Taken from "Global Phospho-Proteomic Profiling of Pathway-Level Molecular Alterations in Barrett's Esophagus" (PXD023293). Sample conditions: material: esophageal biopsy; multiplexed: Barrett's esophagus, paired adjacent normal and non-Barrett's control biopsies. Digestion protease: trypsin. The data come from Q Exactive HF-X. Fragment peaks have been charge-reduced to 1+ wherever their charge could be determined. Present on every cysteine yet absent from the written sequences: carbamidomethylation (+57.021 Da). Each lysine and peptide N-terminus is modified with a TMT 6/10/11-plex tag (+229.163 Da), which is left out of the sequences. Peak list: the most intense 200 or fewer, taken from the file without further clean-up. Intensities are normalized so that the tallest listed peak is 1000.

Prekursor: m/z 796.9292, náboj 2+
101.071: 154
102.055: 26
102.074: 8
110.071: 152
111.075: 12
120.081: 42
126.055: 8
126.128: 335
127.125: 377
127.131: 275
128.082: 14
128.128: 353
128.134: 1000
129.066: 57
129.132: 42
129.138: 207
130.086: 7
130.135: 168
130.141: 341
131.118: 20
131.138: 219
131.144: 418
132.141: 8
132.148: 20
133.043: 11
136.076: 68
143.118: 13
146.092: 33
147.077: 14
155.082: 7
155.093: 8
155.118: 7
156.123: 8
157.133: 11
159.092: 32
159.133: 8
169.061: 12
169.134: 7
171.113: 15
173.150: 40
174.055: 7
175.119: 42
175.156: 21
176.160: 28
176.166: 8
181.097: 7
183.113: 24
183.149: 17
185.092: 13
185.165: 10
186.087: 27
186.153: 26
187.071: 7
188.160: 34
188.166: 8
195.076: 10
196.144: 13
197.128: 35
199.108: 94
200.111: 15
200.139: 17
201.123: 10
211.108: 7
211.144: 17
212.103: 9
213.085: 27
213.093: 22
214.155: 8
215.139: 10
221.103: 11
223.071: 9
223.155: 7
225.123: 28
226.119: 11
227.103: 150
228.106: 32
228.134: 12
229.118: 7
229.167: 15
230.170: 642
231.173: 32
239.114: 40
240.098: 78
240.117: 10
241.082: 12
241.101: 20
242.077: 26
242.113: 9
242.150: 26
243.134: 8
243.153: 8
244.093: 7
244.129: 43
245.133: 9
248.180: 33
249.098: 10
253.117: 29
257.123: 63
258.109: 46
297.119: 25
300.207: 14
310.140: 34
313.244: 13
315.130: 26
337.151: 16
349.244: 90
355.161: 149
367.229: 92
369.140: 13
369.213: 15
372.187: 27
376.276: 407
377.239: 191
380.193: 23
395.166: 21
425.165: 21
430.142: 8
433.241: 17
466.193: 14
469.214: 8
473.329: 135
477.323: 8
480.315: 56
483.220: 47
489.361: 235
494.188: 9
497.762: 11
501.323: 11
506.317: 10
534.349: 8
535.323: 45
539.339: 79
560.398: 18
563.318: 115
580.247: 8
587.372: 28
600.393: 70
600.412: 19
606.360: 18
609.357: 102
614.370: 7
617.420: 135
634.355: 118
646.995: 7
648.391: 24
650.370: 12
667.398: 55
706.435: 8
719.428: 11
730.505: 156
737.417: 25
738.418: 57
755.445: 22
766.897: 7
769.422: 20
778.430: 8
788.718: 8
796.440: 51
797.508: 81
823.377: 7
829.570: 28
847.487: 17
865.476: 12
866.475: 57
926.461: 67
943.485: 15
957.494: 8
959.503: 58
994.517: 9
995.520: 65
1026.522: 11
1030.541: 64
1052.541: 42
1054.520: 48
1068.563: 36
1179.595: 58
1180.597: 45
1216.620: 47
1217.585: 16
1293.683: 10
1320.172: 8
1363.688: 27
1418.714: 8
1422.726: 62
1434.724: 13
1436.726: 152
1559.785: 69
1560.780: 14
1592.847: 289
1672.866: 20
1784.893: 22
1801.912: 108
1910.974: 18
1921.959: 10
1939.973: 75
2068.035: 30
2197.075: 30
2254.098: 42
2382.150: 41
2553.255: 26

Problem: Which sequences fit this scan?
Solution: {"FWAYEQYK": "98%"}

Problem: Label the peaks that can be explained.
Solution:
- 101.071: Q immonium
- 102.055: E immonium
- 102.074: Q immonium M+1
- 120.081: F immonium
- 126.128: tag reporter
- 127.125: tag reporter
- 127.131: tag reporter
- 128.128: tag reporter
- 128.134: tag reporter
- 129.132: tag reporter
- 129.138: tag reporter
- 130.135: tag reporter
- 130.141: tag reporter
- 131.138: tag reporter
- 131.144: tag reporter
- 132.141: tag reporter M+1
- 132.148: tag reporter M+1
- 136.076: Y immonium
- 159.092: W immonium
- 230.170: intact tag
- 231.173: intact tag M+1
- 349.244: a1
- 376.276: y1
- 377.239: b1
- 535.323: a2
- 539.339: y2
- 563.318: b2
- 606.360: a3
- 634.355: b3
- 650.370: y3-NH3
- 667.398: y3
- 778.430: y4-H2O
- 926.461: b5
- 959.503: y5
- 1026.522: a6
- 1030.541: y6
- 1054.520: b6
- 1216.620: y7
- 1217.585: b7
- 1592.847: prec

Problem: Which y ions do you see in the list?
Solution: y1, y2, y3, y5, y6 and y7.